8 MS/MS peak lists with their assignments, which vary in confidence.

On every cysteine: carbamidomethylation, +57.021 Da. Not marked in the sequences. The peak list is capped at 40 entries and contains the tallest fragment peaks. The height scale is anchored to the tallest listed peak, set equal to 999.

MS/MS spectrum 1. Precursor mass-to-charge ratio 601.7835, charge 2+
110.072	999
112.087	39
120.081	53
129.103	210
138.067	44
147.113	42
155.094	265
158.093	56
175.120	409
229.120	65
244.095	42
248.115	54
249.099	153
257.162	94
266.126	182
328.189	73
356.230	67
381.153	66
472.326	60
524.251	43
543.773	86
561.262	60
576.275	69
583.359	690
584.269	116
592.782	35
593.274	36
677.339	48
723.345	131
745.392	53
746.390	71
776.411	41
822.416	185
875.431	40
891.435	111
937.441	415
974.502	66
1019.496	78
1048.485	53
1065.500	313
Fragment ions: {"y(1)": 175.120, "y(5)": 576.275, "y(6)": 723.345, "y(7)": 822.416, "y(8)": 937.441, "y(9)": 1065.500, "b(2)": 266.126, "b(3)": 381.153, "y(1)-NH3": 158.093, "y(9)-H2O++": 524.251, "b(2)-H2O": 248.115, "b(2)-NH3": 249.099, "precursor-H2O++": 592.782, "precursor-NH3++": 593.274, "QD internal": 244.095, "Imm-H": 110.072, "Imm-R-NH3": 112.087, "Imm-F": 120.081}
Proposed peptide: HQDVFS(fo)SAQR (prob. 45%) or HQDVFSS(fo)AQR (prob. 45%)
The site of the modification is ambiguous.

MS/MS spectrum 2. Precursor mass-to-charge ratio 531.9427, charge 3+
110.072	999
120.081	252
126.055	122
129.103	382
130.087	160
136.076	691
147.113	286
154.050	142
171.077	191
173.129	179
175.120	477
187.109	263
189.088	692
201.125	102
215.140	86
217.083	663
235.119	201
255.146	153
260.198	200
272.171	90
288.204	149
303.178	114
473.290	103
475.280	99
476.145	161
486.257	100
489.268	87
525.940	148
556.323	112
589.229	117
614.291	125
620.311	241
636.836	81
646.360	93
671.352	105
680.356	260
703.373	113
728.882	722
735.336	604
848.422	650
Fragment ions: {"y(1)": 175.120, "y(2)": 288.204, "y(5)": 473.290, "y(12)++": 636.836, "y(13)++": 680.356, "y(14)++": 728.882, "y(14)+++": 486.257, "b(2)": 235.119, "y(13)-H2O++": 671.352, "precursor-H2O+++": 525.940, "Imm-H": 110.072}
Proposed peptide: HPSAHDVILEGAGLR with a sodium ion in place of a proton (+21.982 Da); the site is not settled (prob. 40%)

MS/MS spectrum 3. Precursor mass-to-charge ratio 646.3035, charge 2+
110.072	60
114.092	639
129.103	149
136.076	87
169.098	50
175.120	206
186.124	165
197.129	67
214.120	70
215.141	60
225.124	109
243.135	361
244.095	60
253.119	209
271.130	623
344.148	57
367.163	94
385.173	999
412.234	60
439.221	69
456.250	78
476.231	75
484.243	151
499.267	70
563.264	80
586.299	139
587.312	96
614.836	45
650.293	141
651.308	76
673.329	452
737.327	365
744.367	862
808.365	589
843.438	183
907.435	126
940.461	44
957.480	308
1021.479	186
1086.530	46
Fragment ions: {"y(1)": 175.120, "y(4)": 476.231, "y(5)": 563.264, "y(6)": 650.293, "y(7)": 737.327, "y(8)": 808.365, "y(9)": 907.435, "y(10)": 1021.479, "b(2)": 271.130, "b(3)": 385.173, "b(4)": 484.243, "y(4)-CH4SO": 412.234, "y(5)-CH4SO": 499.267, "y(6)-CH4SO": 586.299, "y(7)-CH4SO": 673.329, "y(8)-CH4SO": 744.367, "y(9)-CH4SO": 843.438, "y(10)-CH4SO": 957.480, "b(2)-H2O": 253.119, "b(3)-H2O": 367.163, "a(1)": 114.092, "a(2)": 243.135, "a(4)": 456.250, "NV-CO internal": 186.124, "NV internal": 214.120, "EN internal": 244.095}
Proposed peptide: (ac)-VENVASSSGPM(ox)R (prob. 70%) or (ac)-VENVASSSGP(ox)MR (prob. 10%)
The site of the modification is ambiguous.

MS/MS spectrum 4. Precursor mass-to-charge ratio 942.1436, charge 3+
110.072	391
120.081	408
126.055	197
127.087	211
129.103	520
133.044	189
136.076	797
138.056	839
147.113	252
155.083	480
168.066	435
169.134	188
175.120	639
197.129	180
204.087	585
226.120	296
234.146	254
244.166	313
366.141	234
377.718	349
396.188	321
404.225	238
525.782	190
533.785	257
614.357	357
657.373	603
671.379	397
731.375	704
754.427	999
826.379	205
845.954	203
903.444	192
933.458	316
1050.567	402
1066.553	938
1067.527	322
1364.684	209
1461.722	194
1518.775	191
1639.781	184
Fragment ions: {"y(1)": 147.113, "y(2)": 234.146, "y(6)": 614.357, "y(7)": 671.379, "y(11)": 1066.553, "y(11)++": 533.785, "y(14)": 1364.684, "y(15)": 1461.722, "y(15)++": 731.375, "y(16)": 1518.775, "y(1)-H2O": 129.103, "QGPP(ox) internal": 396.188, "Imm-Y": 136.076}
Proposed peptide: QGLLQGM(ox)AYTVQGPP(ox)GQP(ox)GPQGPP(ox)GISK (prob. 35%)

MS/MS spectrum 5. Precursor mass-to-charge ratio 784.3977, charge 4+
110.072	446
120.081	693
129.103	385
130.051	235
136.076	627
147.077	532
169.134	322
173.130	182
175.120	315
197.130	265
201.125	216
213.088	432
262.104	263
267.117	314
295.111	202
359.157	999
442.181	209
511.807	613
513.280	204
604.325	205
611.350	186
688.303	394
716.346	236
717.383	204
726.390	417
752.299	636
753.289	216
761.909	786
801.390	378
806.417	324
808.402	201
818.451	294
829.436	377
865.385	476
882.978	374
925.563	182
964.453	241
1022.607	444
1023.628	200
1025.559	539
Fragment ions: {"y(1)": 147.077, "y(2)": 262.104, "y(3)": 359.157, "b(6)": 716.346, "b(7)": 829.436, "b(9)": 1025.559, "b(9)++": 513.280, "b(11)++": 611.350, "b(13)++": 726.390, "b(14)++": 761.909, "b(15)++": 818.451, "b(16)++": 882.978, "y(1)-NH3": 130.051, "b(13)-H2O++": 717.383, "PV-CO internal": 169.134, "VT-CO internal": 173.130, "PV internal": 197.130, "VT internal": 201.125, "PD internal": 213.088, "Imm-H": 110.072}
Proposed peptide: NIHVN(deam)HIPVPVTEALEVQGPVSLNGCPDQ (prob. 55%) or N(deam)IHVNHIPVPVTEALEVQGPVSLNGCPDQ (prob. 25%)
The site of the modification is ambiguous.

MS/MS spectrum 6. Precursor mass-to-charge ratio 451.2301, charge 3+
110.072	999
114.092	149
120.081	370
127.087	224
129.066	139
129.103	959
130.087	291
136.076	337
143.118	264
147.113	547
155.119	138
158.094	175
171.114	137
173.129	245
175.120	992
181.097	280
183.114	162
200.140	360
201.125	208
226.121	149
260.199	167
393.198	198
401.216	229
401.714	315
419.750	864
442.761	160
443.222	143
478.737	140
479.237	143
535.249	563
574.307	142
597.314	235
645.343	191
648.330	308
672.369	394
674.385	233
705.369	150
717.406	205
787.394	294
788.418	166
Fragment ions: {"y(1)": 175.120, "y(5)": 535.249, "y(6)": 648.330, "y(7)++": 393.198, "y(9)++": 478.737, "b(2)": 226.121, "y(1)-NH3": 158.094, "a(1)": 127.087, "Imm-H": 110.072, "y(9)++ isotope": 479.237}
Proposed peptide: (+26)-QAGLGNHLSGSER (prob. 85%)
Mods: an acetaldehyde adduct on the N-terminus; Precursor error: +3.3 ppm; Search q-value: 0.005

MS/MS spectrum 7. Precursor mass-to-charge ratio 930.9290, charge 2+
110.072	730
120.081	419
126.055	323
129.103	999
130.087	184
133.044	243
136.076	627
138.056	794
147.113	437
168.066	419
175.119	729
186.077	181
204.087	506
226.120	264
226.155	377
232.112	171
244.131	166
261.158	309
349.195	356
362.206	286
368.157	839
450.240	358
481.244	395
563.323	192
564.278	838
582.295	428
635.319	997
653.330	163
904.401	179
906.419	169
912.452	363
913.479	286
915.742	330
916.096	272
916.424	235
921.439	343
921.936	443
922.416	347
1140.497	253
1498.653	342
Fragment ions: {"y(1)": 147.113, "y(2)": 261.158, "y(3)": 362.206, "b(10)": 1140.497, "b(13)": 1498.653, "y(1)-H2O": 129.103, "y(1)-NH3": 130.087, "y(2)-NH3": 244.131, "Imm-F": 120.081, "Imm-Y": 136.076}
Proposed peptide: FGSDDEGRYLTQETNK selected as M+1 (prob. 90%)
Mods: none; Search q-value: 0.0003

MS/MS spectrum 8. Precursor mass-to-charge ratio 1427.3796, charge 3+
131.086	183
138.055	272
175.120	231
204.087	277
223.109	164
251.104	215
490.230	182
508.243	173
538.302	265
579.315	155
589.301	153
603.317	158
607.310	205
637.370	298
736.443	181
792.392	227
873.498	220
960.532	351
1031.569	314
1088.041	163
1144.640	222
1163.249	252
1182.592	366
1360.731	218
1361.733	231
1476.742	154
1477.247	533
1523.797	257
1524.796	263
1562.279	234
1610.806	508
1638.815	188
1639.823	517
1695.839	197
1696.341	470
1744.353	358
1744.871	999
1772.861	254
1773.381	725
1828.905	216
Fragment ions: {"y(1)": 175.120, "y(11)": 1523.797, "y(12)": 1610.806, "y(24)++": 1562.279, "b(28)++": 1696.341, "y(11) isotope": 1524.796}
Proposed peptide: IMVMENVNKPQLWNIFN(deam)QVTMHSQDVRHHRFCLR selected as M+1 (prob. 15%) or IMVMENVNKPQLWN(deam)IFNQVTMHSQDVRHHRFCLR selected as M+1 (prob. 10%) or IMVMENVN(deam)KPQLWNIFNQVTMHSQDVRHHRFCLR selected as M+1 (prob. 10%) or IMVMEN(deam)VNKPQLWNIFNQVTMHSQDVRHHRFCLR selected as M+1 (prob. 10%)

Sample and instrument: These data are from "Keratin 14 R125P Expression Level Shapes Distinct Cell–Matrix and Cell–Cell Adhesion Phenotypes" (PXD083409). Source organism: Homo sapiens. Recorded for this sample: material: integrin adhesion complexes from keratinocytes; time: 72 h culture; extract: DTBP-crosslinked integrin adhesion complex isolation, in-gel trypsin digestion. Proteolysis: trypsin. Acquisition was done on Q Exactive HF.